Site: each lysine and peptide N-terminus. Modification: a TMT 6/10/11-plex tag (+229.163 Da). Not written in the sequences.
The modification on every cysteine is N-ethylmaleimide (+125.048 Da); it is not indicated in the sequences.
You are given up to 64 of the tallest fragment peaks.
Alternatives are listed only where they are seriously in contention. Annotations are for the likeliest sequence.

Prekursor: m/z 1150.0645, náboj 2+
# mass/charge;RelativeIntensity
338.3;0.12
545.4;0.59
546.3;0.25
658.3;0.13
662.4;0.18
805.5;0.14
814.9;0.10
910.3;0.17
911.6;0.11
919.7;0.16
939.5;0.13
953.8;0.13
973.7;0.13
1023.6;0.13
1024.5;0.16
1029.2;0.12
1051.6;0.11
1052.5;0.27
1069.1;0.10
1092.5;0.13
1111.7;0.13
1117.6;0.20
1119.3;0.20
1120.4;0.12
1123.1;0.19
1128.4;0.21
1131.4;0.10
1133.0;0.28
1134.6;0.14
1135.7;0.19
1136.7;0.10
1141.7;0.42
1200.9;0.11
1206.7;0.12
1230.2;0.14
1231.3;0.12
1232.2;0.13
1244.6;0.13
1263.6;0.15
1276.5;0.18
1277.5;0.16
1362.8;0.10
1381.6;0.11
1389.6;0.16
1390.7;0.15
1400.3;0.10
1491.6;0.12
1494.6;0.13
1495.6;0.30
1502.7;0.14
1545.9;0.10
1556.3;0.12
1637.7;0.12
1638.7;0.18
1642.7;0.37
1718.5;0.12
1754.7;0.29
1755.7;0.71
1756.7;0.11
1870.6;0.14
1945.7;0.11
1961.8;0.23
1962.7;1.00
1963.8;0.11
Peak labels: 338.3 = y2 | 910.3 = y7 | 1023.6 = y8 | 1494.6 = y11 | 1754.7 = y13 | 545.4 = b3 | 658.3 = b4 | 805.5 = b5 | 1276.5 = b8 | 1389.6 = b9 | 1961.8 = b14 | 546.3 = b3+i | 1277.5 = b8+i | 1390.7 = b9+i
Sequence: SLDLFNCEITNLEDYR
Conf.: 90%
Theoretical neutral mass: 2298.1041 Da
Mass error: +4.5 ppm
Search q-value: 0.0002
From protein: Acidic leucine-rich nuclear phosphoprotein 32 family member E (Anp32e, P97822)
Position in protein: 117-132
Protein's organism: Mus musculus
Observed mass: 2298.114 Da

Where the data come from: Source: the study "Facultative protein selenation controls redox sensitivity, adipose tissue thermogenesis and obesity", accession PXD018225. Source organism: Mus musculus. Digest: trypsin. Fragment spectra were generated by CID and measured on LTQ Orbitrap Velos. Fragments were measured at unit resolution, so match them within 0.5 m/z.